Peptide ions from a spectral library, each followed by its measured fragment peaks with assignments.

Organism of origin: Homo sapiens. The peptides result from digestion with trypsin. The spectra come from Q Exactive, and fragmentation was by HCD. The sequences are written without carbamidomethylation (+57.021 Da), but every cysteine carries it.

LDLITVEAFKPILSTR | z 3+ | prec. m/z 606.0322
129.0687	101	?
129.1044	316	?
131.0719	169	?
136.0770	256	?
143.1196	82	?
147.1017	463	?
149.0824	126	?
173.1288	257	?
175.1214	195	y1
183.1156	184	?
199.1824	271	int LI-CO
201.0882	90	int EA
201.1255	609	a2
203.1284	109	?
215.1432	94	int IT
216.1013	225	?
221.1421	102	?
226.1201	127	?
227.1800	92	int LI
229.1206	643	b2
260.1992	74	?
276.1734	93	y2
296.1995	113	?
300.9359	95	?
330.1748	178	?
342.2081	346	b3
401.2047	184	int TVEA
409.2881	98	?
425.2491	97	?
443.2587	89	?
476.2820	94	y4
514.2860	81	?
516.8188	75	y9++
538.2825	263	?
572.3295	100	y10-H2O++
581.3398	271	y10++
599.9572	94	?
600.2935	135	?
600.6200	90	?
630.8766	157	y11++
681.4038	910	y12++
686.4250	999	y6
703.3695	110	?
717.4120	112	?
737.9431	444	y13++
794.4830	290	y14++
814.5139	260	y7
850.4451	202	?
852.0012	152	y15++
852.5003	192	y15++ isotope
921.5577	75	?
944.5196	73	?
961.6030	317	y8
962.5758	151	?
978.5258	94	?
997.5146	112	?
1032.6299	298	y9
1075.5424	191	?
1143.6312	72	?
1161.6956	412	?
1162.6530	194	?
1260.7229	123	?
1361.8107	103	y12
1362.6974	111	?
Reliability: 0.99

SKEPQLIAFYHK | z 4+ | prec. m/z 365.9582
101.0726	52	immonium Q
110.0725	237	immonium H
120.0820	324	immonium F
129.1037	999	y1-H2O
130.0670	265	?
130.0882	201	y1-NH3
136.0783	61	immonium Y
142.1250	55	?
147.1145	337	y1
157.1363	72	?
159.0940	85	?
170.0617	114	?
175.1219	126	?
185.1311	47	?
187.1456	112	?
197.1321	56	?
198.6178	49	?
199.1828	486	?
201.1246	162	?
215.1418	96	?
216.1372	102	b2
226.1598	188	?
227.1789	98	?
229.1214	57	?
235.1122	65	?
246.1844	59	?
253.0965	78	?
260.2008	55	?
264.6547	66	?
266.1628	64	y2-H2O
272.1761	56	?
284.1790	151	?
288.2080	65	?
301.1345	73	?
317.2240	57	?
319.1331	67	?
323.1760	90	?
327.1725	76	b3-H2O
333.1814	75	y5++
345.1777	156	b3
348.1785	54	?
359.2440	107	?
378.7458	48	?
387.2258	57	?
397.2196	116	?
401.2914	119	?
419.2425	52	?
430.3079	47	?
435.7502	100	?
436.2590	49	?
447.2402	107	y3
448.2226	63	?
459.2657	54	?
502.3051	71	?
503.2976	47	?
516.3204	269	?
545.3225	123	?
548.2619	58	?
594.3103	122	y4
617.3675	455	?
618.3611	137	?
632.3359	81	?
645.3429	766	?
665.3486	281	y5
Reliability: 0.99